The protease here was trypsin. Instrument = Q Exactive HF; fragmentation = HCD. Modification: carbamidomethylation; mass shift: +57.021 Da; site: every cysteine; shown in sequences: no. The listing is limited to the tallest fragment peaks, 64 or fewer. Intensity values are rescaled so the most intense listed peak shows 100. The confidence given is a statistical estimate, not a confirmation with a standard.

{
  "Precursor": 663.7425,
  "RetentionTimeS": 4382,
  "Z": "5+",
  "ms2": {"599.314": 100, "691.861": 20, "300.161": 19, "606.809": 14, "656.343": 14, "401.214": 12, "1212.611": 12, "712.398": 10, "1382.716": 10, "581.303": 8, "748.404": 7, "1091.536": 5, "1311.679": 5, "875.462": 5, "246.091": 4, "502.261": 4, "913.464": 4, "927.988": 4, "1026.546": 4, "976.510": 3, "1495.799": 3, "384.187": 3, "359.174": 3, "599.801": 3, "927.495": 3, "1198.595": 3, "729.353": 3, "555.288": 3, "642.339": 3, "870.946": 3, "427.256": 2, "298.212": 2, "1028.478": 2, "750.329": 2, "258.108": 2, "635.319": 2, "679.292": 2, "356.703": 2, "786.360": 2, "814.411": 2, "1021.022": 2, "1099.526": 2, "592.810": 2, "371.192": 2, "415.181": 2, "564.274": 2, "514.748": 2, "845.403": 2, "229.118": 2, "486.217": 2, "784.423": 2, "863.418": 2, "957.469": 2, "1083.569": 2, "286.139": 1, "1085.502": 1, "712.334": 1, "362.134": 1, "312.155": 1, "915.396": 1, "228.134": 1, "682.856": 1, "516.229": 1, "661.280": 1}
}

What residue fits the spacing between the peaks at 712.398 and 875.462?
Gap: 163.064 | Match: tyrosine (Y) | Residue mass: 163.063

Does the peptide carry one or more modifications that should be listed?
None.

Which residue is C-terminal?
R = arginine.

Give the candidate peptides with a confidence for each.
LALEGDKGELGEVAIMNLADALDTYIPTPER
Posterior probability: 99%

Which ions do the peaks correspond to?
mz,ion
228.134,NL internal
229.118,EV internal
246.091,MN internal
258.108,ADA internal
286.139,GEV internal
298.212,b3
300.161,y5++
356.703,y6++
359.174,IMN internal
371.192,ALEG internal
384.187,y3-NH3
401.214,y3
415.181,LEGD internal
427.256,b4
502.261,y4
606.809,b12++
656.343,b13++
682.856,b14-H2O++
691.861,b14++
712.398,y6
748.404,b15++
784.423,b8
870.946,b17++
875.462,y7
913.464,b9
927.495,b18++
927.988,b18++ M+1
976.510,y8
1026.546,b10
1083.569,b11
1091.536,y9
1212.611,b12
1311.679,b13
1382.716,b14
1495.799,b15

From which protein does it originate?
Elongation factor Tu (tuf1, Q0K5Z9), residues 177 to 207.

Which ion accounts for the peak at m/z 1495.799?
Ion b15 is the peak at m/z 1495.799: the first 15 residues (LALEGDKGELGEVAI), charge 1+.